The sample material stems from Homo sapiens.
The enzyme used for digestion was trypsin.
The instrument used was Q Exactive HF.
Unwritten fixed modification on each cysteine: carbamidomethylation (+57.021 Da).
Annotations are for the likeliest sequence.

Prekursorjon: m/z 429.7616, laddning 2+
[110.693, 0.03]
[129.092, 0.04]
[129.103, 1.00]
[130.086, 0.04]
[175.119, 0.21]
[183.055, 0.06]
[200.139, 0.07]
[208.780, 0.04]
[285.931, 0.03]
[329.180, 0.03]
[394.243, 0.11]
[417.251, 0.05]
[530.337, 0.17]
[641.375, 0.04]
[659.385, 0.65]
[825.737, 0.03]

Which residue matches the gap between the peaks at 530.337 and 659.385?
That is a gap of 129.048, so it matches glutamate (E) (residue mass 129.043).

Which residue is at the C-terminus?
Arginine [R].

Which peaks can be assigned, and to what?
y1 +R 175.12, y3 +NK 417.25, y4 +L 530.34, y5 +E 659.39, y6^2 +K 394.24, b2 +AK 200.14, b3 +E 329.18, y5-H2O 641.38

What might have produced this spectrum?
* AKELNKR: 0.85

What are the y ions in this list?
y1, y3, y4, y5 and y6.

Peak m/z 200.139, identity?
m/z 200.139: b2, the first 2 residues (AK), charge 1+.